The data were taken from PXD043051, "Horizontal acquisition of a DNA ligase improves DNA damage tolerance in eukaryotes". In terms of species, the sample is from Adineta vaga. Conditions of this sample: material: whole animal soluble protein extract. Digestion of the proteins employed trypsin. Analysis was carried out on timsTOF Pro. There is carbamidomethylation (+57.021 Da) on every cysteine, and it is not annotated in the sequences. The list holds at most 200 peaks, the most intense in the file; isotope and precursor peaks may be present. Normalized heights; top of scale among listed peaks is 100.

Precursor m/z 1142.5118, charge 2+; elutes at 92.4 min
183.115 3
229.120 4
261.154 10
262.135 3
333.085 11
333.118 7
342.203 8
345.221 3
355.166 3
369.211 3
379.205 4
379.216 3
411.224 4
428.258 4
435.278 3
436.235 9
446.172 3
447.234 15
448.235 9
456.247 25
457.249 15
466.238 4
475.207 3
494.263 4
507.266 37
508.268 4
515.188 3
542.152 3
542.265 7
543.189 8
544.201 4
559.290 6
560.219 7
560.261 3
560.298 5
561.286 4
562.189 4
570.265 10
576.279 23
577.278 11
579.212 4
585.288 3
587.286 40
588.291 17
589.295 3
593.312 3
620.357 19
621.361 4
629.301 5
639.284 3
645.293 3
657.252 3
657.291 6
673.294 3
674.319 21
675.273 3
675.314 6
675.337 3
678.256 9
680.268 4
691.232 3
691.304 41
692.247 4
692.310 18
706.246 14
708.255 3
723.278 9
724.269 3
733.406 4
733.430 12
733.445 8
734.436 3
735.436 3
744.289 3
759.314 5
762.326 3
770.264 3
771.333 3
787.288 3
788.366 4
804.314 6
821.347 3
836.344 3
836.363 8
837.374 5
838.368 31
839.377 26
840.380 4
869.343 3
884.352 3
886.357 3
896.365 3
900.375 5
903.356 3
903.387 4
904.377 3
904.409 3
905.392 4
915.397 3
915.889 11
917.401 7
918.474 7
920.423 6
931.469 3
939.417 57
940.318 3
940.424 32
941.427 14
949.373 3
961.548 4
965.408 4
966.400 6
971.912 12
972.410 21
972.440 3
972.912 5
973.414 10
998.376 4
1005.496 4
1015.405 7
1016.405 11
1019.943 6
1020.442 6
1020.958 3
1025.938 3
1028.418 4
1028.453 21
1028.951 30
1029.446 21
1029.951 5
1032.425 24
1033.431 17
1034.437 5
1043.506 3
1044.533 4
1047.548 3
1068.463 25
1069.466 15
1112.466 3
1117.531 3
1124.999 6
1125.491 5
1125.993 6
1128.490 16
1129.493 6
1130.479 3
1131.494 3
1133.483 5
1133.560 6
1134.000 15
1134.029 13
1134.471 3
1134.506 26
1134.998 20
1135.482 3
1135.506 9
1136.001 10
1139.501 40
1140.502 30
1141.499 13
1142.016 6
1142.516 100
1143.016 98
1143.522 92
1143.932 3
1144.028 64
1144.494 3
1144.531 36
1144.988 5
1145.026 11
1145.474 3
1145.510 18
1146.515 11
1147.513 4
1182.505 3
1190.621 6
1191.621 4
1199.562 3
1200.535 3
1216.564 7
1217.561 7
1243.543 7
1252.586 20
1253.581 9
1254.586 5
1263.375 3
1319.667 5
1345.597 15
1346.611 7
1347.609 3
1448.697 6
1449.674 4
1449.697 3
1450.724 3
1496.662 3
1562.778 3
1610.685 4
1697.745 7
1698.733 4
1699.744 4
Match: DGCLNYIEENDEVLIAGFGR 0.90
Modifications: only the fixed ones; Chemical formula: C98H150N26O35S; Matched intensity: 10%; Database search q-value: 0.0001; Measured neutral mass: 2283.009 Da
What each peak is: 333.085 b3, 379.205 y3, 436.235 y4, 446.172 b4, 507.266 y5, 508.268 y5 isotope, 543.189 b5-NH3, 560.219 b5, 620.357 y6, 621.361 y6 isotope, 706.246 b6-NH3, 723.278 b6, 733.430 y7, 734.436 y7 isotope, 735.436 y7 2nd isotope, 836.363 b7, 961.548 y9, 965.408 b8, 1134.029 parent-NH3++, 1190.621 y11, 1191.621 y11 isotope, 1319.667 y12, 1448.697 y13, 1449.697 y13 isotope